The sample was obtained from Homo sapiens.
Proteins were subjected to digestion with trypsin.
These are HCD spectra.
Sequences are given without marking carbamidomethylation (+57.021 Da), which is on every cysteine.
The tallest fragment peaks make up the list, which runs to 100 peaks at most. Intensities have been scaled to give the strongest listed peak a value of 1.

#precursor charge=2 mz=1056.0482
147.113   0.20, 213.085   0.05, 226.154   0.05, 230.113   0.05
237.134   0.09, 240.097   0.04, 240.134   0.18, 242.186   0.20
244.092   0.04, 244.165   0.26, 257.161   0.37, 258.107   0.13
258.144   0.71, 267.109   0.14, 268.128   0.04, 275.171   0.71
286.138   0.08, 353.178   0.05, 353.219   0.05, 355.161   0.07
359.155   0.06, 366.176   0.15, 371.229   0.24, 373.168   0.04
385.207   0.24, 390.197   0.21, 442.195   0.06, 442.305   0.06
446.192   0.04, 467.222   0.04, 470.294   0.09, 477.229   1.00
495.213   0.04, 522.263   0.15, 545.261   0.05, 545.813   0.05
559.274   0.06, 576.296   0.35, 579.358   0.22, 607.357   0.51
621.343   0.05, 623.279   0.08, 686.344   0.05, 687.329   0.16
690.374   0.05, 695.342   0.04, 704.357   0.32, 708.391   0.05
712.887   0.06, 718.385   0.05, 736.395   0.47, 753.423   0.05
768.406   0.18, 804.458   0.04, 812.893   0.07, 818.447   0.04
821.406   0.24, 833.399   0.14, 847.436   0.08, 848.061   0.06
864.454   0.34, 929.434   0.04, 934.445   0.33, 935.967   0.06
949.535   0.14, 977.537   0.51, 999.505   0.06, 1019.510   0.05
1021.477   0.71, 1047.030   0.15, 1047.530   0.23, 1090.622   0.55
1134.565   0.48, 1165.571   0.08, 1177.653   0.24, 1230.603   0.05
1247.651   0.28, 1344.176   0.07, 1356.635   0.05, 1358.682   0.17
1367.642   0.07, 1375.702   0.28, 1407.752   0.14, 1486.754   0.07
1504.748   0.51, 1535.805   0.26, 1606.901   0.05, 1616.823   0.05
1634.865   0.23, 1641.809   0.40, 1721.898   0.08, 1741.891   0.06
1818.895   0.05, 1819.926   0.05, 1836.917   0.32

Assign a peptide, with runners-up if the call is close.
LKEVHEQLLSTEQVSDQK
Conf.: 0.99

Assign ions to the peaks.
y1 +K (147.113), y2 +Q (275.171), y3 +D (390.197), y4 +S (477.229), y5 +V (576.296), y6 +Q (704.357), y7 +E (833.399), y8 +T (934.445), y9 +S (1021.477), y10 +L (1134.565), y11 +L (1247.651), y12 +Q (1375.702), y13 +E (1504.748), y14 +H (1641.809), y14^2 (821.406), y17^2 +KEV (999.505), b2 +LK (242.186), b3 +E (371.229), b4 +V (470.294), b5 +H (607.357), b6 +E (736.395), b7 +Q (864.454), b8 +L (977.537), b9 +L (1090.622), b9^2 (545.813), b10 +S (1177.653), b12 +TE (1407.752), b13 +Q (1535.805), b13^2 (768.406), b14 +V (1634.865), b15 +S (1721.898), b16 +D (1836.917), y2-H2O (257.161), y2-NH3 (258.144), y3-NH3 (373.168), y5-NH3 (559.274), y6-H2O (686.344), y6-NH3 (687.329), y11-NH3 (1230.603), y12-NH3 (1358.682), y14-NH3^2 (812.893), b3-H2O (353.219), b6-H2O (718.385), b7-NH3 (847.436), a4 (442.305), a5 (579.358), prec-NH3^2 (1047.530), internal EQ-CO (230.113), internal VH (237.134), internal EQ-H2O (240.097), internal DQ (244.092), internal EQ (258.107), internal HE (267.109), internal TEQ (359.155), internal EVH (366.176)